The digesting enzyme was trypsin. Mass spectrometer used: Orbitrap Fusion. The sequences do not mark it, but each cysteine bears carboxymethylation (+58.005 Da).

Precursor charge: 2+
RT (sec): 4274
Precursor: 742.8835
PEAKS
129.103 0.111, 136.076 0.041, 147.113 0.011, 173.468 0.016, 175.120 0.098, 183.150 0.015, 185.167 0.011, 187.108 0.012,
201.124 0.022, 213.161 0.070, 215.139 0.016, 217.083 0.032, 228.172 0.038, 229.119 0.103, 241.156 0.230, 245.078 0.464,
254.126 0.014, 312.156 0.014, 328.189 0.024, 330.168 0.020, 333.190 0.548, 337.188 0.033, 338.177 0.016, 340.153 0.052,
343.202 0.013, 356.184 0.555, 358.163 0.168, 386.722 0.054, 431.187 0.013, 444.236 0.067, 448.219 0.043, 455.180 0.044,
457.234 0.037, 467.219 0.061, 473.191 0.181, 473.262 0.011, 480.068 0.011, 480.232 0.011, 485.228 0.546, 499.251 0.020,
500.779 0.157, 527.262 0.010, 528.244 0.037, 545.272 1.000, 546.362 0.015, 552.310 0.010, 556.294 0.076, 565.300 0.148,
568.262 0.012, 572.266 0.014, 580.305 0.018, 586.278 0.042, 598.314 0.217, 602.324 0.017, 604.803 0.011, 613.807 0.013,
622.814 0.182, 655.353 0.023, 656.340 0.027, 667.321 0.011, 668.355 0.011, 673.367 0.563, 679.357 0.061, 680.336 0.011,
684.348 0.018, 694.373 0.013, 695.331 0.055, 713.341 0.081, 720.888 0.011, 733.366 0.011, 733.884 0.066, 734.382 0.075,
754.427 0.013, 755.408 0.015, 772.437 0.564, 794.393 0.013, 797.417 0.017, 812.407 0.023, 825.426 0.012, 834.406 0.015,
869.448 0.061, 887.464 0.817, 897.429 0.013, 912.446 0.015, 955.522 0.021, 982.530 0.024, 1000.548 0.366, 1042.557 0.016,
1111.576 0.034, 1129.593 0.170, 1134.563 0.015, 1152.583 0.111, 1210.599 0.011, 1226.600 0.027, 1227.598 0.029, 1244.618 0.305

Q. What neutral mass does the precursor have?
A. Mass (neutral) 1483.752 Da, computed as (m/z − 1.00728) × 2.

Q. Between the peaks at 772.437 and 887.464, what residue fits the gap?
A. Between the peaks lies a gap of 115.027, matching aspartate (D), for which the residue mass is 115.027.

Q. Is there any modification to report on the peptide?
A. Yes, as follows: formylation on the N-terminus.

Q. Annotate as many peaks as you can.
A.
175.12 y1 +R
333.19 y3 +GT
448.22 y4 +D
545.27 y5 +P
673.37 y6 +K
337.19 y6²⁺
772.44 y7 +V
386.72 y7²⁺
887.46 y8 +D
444.24 y8²⁺
1000.55 y9 +L
500.78 y9²⁺
1129.59 y10 +E
565.30 y10²⁺
1244.62 y11 +D
622.81 y11²⁺
679.36 y12²⁺ +I
241.16 b2 +(fo)-VI
356.18 b3 +D
485.23 b4 +E
598.31 b5 +L
713.34 b6 +D
812.41 b7 +V
1152.58 b10 +KPD
431.19 y4-NH3
527.26 y5-H2O
528.24 y5-NH3
655.35 y6-H2O
656.34 y6-NH3
754.43 y7-H2O
755.41 y7-NH3
869.45 y8-H2O
982.53 y9-H2O
1111.58 y10-H2O
556.29 y10-H2O²⁺
1226.60 y11-H2O
1227.60 y11-NH3
613.81 y11-H2O²⁺
338.18 b3-H2O
467.22 b4-H2O
580.31 b5-H2O
695.33 b6-H2O
794.39 b7-H2O
213.16 a2
328.19 a3
457.23 a4
733.88 parent-H2O²⁺
734.38 parent-NH3²⁺
201.12 ID-CO internal
217.08 DE-CO internal
228.17 VK internal
229.12 ID internal
245.08 DE internal
340.15 IDE-H2O internal
343.20 DVK internal
358.16 IDE internal
473.19 DELD internal

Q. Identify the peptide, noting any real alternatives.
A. (fo)-VIDELDVKPDGTR
How sure: very likely

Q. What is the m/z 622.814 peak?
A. Peak at m/z 622.814, assigned y11²⁺: the last 11 residues (DELDVKPDGTR), charge 2+.

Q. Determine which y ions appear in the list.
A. y1, y3, y4, y5, y6, y7, y8, y9, y10, y11 and y12.

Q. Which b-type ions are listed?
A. b2, b3, b4, b5, b6, b7 and b10.

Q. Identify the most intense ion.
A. The identity of the m/z 545.272 peak is y5: the last 5 residues (PDGTR), charge 1+.